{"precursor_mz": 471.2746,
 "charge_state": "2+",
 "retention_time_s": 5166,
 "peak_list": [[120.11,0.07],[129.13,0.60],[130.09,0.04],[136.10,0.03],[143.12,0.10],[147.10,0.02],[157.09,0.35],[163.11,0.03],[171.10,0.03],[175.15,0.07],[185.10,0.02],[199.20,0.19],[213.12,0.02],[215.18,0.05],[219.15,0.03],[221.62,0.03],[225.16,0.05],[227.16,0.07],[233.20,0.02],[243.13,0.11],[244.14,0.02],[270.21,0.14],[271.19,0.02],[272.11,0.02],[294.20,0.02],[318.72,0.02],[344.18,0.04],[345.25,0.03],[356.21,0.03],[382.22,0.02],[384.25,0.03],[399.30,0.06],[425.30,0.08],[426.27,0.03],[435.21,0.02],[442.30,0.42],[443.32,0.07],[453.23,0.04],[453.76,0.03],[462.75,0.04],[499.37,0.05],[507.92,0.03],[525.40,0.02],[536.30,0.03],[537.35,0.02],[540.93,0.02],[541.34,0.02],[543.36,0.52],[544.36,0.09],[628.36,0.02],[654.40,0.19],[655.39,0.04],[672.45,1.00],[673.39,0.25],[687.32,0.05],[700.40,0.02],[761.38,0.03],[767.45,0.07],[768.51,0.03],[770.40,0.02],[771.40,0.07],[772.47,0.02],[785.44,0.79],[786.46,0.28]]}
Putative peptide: [Carbamyl]-IIETPGIR
Confidence in the match: 0.90
Alternatives: -
Formula: C41H72N12O13
Precursor error: +0.5 ppm
Intensity explained: 73%
Cleavages seen: 7 of 7
Source protein: Leucine-rich PPR motif-containing protein, mitochondrial (LRPPRC, P42704)
Location: 910-917
Species: Homo sapiens
Measured neutral mass: 940.535 Da
Order taken from the database: none
Identified fragments:
* 129.13 = a1
* 157.09 = b1
* 175.15 = y1
* 270.21 = b2
* 345.25 = y3
* 399.30 = b3
* 425.30 = y4-NH3
* 426.27 = y4-NH3 isotope
* 442.30 = y4
* 443.32 = y4 isotope
* 525.40 = y5-H2O
* 543.36 = y5
* 544.36 = y5 isotope
* 654.40 = b6
* 672.45 = y6
* 673.39 = y6 isotope
* 785.44 = y7
* 786.46 = y7 isotope

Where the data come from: Source species: Homo sapiens. The proteins had been digested by trypsin. Setup: Orbitrap Fusion Lumos, HCD. MS2 resolution: low (0.5 m/z tolerance).